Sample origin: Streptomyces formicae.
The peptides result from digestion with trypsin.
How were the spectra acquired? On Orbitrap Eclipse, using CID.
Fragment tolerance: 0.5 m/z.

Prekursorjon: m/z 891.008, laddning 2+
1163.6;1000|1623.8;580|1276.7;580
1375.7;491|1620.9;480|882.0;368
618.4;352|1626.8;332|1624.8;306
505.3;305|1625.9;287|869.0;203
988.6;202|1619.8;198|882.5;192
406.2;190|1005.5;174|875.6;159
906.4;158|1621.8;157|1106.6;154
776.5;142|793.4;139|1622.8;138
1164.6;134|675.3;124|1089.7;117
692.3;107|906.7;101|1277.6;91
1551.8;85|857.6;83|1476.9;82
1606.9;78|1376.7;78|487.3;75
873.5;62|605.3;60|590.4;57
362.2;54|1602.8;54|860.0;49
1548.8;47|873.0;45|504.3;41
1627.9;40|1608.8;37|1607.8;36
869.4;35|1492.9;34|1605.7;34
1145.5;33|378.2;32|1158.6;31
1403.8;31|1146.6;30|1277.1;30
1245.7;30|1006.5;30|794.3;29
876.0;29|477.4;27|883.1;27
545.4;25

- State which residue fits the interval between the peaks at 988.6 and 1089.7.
  Subtraction gives 101.1, which matches the residue mass of threonine (T) (101.0).

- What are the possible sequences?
  1. (tmtpro)-TVIGTVLTSSSAANR - very strong

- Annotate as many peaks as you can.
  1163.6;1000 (y(12))|1623.8;580 (unknown)|1276.7;580 (y(13))
1375.7;491 (y(14))|1620.9;480 (unknown)|882.0;368 (precursor-H2O²⁺)
618.4;352 (b(3))|1626.8;332 (unknown)|1624.8;306 (unknown)
505.3;305 (b(2))|1625.9;287 (unknown)|869.0;203 (unknown)
988.6;202 (b(7))|1619.8;198 (unknown)|882.5;192 (unknown)
406.2;190 (b(1))|1005.5;174 (y(10))|875.6;159 (b(6))
906.4;158 (y(9))|1621.8;157 (unknown)|1106.6;154 (y(11))
776.5;142 (b(5))|793.4;139 (y(8))|1622.8;138 (unknown)
1164.6;134 (y(12) isotope)|675.3;124 (y(7)-NH3 or b(4))|1089.7;117 (b(8))
692.3;107 (y(7))|906.7;101 (unknown)|1277.6;91 (unknown)
1551.8;85 (unknown)|857.6;83 (b(6)-H2O)|1476.9;82 (unknown)
1606.9;78 (b(14))|1376.7;78 (y(14) isotope)|487.3;75 (b(2)-H2O)
873.5;62 (unknown)|605.3;60 (y(6))|590.4;57 (a(3))
362.2;54 (unknown)|1602.8;54 (unknown)|860.0;49 (unknown)
1548.8;47 (unknown)|873.0;45 (unknown)|504.3;41 (unknown)
1627.9;40 (unknown)|1608.8;37 (unknown)|1607.8;36 (b(14) isotope)
869.4;35 (unknown)|1492.9;34 (b(13))|1605.7;34 (unknown)
1145.5;33 (y(12)-H2O)|378.2;32 (a(1))|1158.6;31 (b(9)-H2O)
1403.8;31 (b(12)-H2O)|1146.6;30 (unknown)|1277.1;30 (unknown)
1245.7;30 (b(10)-H2O)|1006.5;30 (y(10) isotope)|794.3;29 (y(8) isotope)
876.0;29 (unknown)|477.4;27 (a(2))|883.1;27 (unknown)
545.4;25 (unknown)